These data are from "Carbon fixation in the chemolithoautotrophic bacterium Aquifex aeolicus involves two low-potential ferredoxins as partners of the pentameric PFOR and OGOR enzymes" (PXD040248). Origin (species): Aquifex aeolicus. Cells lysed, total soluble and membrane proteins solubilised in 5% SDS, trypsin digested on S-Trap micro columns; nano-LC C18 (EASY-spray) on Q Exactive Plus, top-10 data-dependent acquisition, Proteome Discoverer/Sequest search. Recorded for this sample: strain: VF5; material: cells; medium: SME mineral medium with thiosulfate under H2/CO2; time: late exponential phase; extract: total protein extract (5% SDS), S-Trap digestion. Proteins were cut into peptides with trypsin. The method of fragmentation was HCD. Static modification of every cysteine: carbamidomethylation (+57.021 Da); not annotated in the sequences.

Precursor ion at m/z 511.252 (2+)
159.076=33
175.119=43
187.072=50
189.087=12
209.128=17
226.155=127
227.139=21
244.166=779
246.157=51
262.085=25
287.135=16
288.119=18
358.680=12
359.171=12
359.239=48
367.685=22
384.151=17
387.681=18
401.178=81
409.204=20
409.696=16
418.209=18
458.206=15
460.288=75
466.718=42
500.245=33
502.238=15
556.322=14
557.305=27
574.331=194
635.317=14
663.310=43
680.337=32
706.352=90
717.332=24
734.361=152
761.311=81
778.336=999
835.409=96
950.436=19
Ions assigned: 244.166 [y2 +PK]; 401.178 [b3 +RED]; 500.245 [b4 +V]; 663.310 [b5 +Y]; 778.336 [b6 +D]; 226.155 [y2-18]; 227.139 [y2-17]; 384.151 [b3-17]; 761.311 [b6-17]; 635.317 [a5]
Top hit: REDVYDPK, 98%
Mods: none | Calculated monoisotopic mass: 1020.4876 Da | Bonds covered: 4 of 7 | Organism: Aquifex aeolicus | Residues whose order the peaks leave open: R1-D3, P7-K8